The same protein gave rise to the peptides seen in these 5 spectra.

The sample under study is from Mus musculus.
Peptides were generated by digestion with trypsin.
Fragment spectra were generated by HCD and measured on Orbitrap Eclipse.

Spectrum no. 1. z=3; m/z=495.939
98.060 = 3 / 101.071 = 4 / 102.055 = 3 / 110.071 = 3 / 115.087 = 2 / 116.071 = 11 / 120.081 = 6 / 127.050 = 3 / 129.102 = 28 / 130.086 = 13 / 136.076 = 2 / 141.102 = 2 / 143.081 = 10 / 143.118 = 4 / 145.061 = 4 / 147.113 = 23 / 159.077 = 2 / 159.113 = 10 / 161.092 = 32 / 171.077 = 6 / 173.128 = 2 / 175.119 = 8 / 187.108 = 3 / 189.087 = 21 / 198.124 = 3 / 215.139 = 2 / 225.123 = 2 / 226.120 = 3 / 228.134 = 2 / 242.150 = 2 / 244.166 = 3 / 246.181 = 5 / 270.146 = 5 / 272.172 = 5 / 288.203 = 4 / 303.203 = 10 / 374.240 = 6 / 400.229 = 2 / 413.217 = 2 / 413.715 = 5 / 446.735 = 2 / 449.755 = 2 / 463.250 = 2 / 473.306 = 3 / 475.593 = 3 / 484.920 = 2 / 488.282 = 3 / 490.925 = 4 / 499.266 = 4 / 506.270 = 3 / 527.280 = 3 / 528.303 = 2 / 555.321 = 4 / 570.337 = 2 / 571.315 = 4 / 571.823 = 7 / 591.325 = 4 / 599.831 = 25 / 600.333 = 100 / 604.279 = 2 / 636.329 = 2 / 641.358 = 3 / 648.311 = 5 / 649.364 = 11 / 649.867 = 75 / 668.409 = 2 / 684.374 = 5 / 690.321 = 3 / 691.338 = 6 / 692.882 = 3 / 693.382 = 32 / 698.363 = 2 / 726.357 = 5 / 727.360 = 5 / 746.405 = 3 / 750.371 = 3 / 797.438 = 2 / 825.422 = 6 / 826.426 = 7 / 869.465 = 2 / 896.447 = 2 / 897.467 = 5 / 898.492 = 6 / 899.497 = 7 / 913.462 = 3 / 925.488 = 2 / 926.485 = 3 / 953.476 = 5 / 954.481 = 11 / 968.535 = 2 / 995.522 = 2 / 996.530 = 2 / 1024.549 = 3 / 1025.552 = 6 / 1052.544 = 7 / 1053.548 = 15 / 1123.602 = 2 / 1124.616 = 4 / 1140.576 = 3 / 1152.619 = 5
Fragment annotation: 161.092 (a2); 129.102 (y1-H2O); 599.831 (y12++); 147.113 (y1); 189.087 (b2); 130.086 (y1-NH3); 649.364 (y13++); 303.203 (y3); 374.240 (y4); 171.077 (b2-H2O); 898.492 (y9); 684.374 (y14-NH3++); 246.181 (y2); 270.146 (b3-H2O); 1124.616 (y11-NH3); 101.071 (immonium Q); 571.315 (y11++); 692.882 (y14++); 473.306 (y5); 102.055 (immonium E); 449.755 (y9++); 400.229 (internal VGSR); 228.134 (internal VAG)
Proposed peptides:
* TSVGSRPQAEVAGVK [99%]

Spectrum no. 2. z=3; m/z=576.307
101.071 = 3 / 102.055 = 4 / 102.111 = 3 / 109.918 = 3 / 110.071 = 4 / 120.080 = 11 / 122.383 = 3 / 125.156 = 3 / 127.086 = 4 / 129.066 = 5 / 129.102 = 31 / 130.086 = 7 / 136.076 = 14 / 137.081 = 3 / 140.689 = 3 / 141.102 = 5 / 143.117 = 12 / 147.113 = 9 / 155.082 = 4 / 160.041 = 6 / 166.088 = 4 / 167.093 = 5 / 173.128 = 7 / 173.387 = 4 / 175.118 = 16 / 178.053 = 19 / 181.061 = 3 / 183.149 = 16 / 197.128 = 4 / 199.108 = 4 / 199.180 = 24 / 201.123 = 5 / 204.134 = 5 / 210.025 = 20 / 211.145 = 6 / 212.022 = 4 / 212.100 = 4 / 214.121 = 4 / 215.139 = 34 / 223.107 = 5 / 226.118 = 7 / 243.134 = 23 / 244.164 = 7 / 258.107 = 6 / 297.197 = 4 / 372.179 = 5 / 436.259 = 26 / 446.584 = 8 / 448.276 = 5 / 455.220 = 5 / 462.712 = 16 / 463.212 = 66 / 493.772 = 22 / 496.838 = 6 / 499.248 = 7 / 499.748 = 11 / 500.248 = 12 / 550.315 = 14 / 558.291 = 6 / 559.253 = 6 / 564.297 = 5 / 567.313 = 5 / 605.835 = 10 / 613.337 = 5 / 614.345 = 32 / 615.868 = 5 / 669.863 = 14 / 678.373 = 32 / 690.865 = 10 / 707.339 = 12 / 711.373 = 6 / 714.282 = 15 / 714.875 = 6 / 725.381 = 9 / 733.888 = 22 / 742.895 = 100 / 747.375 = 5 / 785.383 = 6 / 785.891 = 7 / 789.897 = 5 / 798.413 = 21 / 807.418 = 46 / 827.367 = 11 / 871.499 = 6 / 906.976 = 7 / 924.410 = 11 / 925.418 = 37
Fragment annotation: 742.895 (y12++); 807.418 (y13++); 215.139 (a2); 614.345 (y10++); 678.373 (y11++); 436.259 (y7++); 243.134 (b2); 733.888 (y12-H2O++); 493.772 (y8++); 798.413 (y13-H2O++); 175.118 (y1); 550.315 (y9++); 669.863 (y11-NH3++); 605.835 (y10-NH3++); 499.248 (internal EQQL); 258.107 (internal EQ); 372.179 (b3); 613.337 (y5-NH3); 102.055 (immonium E); 101.071 (immonium Q)
Proposed peptides:
* LEEQQLDLQGELRR [99%]

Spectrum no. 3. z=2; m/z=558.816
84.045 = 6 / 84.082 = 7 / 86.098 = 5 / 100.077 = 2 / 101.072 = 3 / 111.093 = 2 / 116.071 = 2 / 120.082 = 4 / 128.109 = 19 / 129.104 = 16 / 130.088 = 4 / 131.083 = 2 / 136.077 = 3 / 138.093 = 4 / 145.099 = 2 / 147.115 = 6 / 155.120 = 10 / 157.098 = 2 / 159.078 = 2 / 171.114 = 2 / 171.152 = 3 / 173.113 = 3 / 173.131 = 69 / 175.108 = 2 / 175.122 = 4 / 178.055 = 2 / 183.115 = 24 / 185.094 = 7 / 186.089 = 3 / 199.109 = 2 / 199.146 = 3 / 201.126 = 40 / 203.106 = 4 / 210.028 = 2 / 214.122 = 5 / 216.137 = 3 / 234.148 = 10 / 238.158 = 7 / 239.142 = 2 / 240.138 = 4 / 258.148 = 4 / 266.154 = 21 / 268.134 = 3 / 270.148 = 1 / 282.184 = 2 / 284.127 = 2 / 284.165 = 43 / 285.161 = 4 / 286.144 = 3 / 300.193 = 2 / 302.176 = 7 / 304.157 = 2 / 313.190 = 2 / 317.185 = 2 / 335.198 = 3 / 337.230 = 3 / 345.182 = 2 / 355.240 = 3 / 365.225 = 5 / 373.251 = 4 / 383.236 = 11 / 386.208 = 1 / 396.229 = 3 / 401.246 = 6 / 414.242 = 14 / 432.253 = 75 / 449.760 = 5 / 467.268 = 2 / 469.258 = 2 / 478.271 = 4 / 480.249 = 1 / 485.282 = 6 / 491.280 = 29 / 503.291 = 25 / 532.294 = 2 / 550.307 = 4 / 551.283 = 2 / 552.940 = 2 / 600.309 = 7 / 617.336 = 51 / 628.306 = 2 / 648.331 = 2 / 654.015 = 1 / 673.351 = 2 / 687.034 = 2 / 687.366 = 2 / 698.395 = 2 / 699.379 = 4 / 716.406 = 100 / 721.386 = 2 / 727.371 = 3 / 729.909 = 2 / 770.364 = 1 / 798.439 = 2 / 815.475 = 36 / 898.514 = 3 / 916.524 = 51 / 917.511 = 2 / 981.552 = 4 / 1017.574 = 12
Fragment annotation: 716.406 (y7); 432.253 (y4); 173.131 (a2); 916.524 (y9); 617.336 (y6); 284.165 (b3-H2O); 201.126 (b2); 815.475 (y8); 503.291 (y5); 183.115 (b2-H2O); 129.104 (y1-H2O); 414.242 (y4-H2O); 1017.574 (y10); 383.236 (b4-H2O); 234.148 (y2); 600.309 (y6-NH3); 185.094 (internal TT-H2O); 302.176 (b3); 84.082 (immonium K-NH3); 485.282 (y5-H2O); 401.246 (b4); 147.115 (y1); 449.760 (y9-H2O++); 214.122 (internal VN); 130.088 (y1-NH3); 203.106 (internal TT); 285.161 (internal VNA); 550.307 (parent-NH3++); 699.379 (y7-NH3); 373.251 (a4); 335.198 (y3); 171.152 (internal VV-CO); 216.137 (y2-H2O); 268.134 (internal PTS-H2O); 199.146 (internal VV); 898.514 (y9-H2O); 186.089 (internal NA); 286.144 (internal PTS); 317.185 (y3-H2O); 199.109 (internal PT); 698.395 (y7-H2O); 313.190 (internal VVN); 171.114 (internal PT-CO); 270.148 (internal APT)
Proposed peptides:
* VTTVVNAPTSK [99%]

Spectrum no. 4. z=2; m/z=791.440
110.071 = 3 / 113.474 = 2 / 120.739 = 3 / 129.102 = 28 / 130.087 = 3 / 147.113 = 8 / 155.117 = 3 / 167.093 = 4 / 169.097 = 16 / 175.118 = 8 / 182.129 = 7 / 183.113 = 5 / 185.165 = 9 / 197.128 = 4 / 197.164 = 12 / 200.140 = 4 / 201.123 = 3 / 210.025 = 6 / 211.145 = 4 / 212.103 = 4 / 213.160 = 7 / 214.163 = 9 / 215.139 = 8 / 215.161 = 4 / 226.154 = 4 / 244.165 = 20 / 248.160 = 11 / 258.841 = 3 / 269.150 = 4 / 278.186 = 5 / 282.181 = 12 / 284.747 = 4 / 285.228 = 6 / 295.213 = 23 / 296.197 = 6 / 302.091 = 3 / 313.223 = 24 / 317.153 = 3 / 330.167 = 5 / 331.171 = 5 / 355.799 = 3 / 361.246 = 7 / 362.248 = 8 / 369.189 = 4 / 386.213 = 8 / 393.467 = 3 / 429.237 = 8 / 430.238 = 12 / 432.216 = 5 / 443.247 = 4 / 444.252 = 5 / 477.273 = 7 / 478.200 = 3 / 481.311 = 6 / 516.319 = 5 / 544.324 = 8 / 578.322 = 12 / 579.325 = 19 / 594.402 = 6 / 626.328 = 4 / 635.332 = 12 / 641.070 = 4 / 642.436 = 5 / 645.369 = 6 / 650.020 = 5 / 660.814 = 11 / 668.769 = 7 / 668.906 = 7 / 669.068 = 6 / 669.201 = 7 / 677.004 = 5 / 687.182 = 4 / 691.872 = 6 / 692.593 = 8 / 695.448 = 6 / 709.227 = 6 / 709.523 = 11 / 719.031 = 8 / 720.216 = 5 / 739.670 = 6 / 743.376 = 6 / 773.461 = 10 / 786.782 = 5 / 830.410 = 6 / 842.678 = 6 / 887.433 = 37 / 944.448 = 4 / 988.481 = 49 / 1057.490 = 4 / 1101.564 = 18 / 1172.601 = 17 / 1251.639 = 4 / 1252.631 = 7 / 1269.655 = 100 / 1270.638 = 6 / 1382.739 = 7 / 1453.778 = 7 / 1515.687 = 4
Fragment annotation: 1269.655 (y13); 988.481 (y10); 887.433 (y9); 313.223 (b3); 295.213 (b3-H2O); 1101.564 (y11); 1172.601 (y12); 169.097 (internal PA); 282.181 (internal ALP); 635.332 (y13++); 386.213 (y3); 175.118 (y1); 215.139 (internal LT); 1453.778 (y15); 1252.631 (y13-NH3); 1382.739 (y14); 182.129 (b2-H2O); 285.228 (a3); 695.448 (b7); 743.376 (y7); 830.410 (y8); 481.311 (b5); 296.197 (b3-NH3); 691.872 (y14++); 594.402 (b6); 183.113 (b2-NH3); 626.328 (y13-H2O++); 1251.639 (y13-H2O); 369.189 (y3-NH3); 197.128 (internal LT-H2O); 212.103 (internal PN); 200.140 (b2); 211.145 (internal LP)
Proposed peptides:
* KALPALTGSGTQAPNR [99%]

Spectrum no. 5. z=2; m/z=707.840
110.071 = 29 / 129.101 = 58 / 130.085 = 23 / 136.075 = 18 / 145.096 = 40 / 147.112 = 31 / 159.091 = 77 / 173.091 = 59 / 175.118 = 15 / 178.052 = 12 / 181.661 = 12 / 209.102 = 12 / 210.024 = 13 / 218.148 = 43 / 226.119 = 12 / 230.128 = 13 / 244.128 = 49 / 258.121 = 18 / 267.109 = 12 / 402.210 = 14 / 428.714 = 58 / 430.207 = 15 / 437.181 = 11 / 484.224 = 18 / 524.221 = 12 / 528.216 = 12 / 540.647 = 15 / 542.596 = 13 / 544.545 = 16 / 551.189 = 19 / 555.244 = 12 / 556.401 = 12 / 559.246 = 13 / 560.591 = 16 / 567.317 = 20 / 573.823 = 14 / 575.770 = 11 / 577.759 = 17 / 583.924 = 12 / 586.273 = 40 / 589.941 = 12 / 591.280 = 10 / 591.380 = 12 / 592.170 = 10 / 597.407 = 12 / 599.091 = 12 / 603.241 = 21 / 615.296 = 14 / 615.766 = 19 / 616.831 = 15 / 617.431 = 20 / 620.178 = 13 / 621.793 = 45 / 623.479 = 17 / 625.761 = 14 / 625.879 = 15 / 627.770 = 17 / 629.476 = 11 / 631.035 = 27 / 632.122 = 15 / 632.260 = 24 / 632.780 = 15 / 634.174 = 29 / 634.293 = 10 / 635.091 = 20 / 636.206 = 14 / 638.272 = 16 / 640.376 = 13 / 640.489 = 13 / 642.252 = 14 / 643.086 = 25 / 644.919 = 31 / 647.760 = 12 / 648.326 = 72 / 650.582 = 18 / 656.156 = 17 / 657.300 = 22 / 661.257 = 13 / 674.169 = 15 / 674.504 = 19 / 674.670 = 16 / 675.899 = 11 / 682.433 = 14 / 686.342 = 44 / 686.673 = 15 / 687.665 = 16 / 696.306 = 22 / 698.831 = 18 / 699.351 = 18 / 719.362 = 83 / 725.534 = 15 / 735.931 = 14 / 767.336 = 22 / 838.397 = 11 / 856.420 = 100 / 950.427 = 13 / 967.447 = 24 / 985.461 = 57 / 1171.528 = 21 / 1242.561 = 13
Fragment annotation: 856.420 (y9); 719.362 (y8); 159.091 (immonium W); 648.326 (y7); 173.091 (b2); 129.101 (y1-H2O); 428.714 (y9++); 985.461 (y10); 244.128 (b3); 621.793 (y12++); 218.148 (y2); 145.096 (a2); 586.273 (y11++); 147.112 (y1); 110.071 (immonium H); 967.447 (y10-H2O); 130.085 (y1-NH3); 767.336 (b7); 696.306 (b6); 258.121 (internal AW); 484.224 (y10-H2O++); 698.831 (parent-H2O++); 577.759 (y11-NH3++); 430.207 (b4); 402.210 (a4); 230.128 (internal AW-CO); 559.246 (b5); 524.221 (internal AWEH); 226.119 (b3-H2O); 209.102 (internal HA); 267.109 (internal EH)
Proposed peptides:
* TAAWEHAGGNTTAK [99%]

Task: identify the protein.
MICAL-like protein 2 (Micall2, Q3TN34).

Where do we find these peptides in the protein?
TAAWEHAGGNTTAK (290-303), VTTVVNAPTSK (513-523), KALPALTGSGTQAPNR (579-594), TSVGSRPQAEVAGVK (665-679), LEEQQLDLQGELRR (913-926).

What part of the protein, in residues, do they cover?
Sequence coverage is 7% (70 of 1009 residues).